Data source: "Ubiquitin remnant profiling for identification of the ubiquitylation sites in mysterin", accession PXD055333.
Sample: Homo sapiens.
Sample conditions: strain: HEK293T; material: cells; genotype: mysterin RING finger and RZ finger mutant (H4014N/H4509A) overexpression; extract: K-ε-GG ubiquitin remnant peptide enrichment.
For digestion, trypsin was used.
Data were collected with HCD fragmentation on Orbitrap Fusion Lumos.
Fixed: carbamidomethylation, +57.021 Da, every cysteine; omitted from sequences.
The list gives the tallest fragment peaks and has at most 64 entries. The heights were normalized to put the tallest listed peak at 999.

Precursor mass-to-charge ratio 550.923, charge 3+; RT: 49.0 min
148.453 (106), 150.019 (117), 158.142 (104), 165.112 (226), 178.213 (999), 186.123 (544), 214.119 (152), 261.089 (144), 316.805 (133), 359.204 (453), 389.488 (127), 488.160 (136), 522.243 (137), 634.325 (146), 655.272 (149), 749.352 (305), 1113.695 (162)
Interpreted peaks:
| m/z | ion |
|---|---|
| 359.204 | y3 |
| 634.325 | y5 |
| 749.352 | y6 |
| 214.119 | b2 |
| 186.123 | a2 |
Candidates, best first: {"NVMEEGK[GG]DFQPSR": 0.90}
PTMs: a diglycine remnant of ubiquitin on K7
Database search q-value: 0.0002
From protein: Coatomer subunit beta' (COPB2, P35606)
Stretches of unproven order: N1-V2, M3-K7, F9-Q10, P11-R13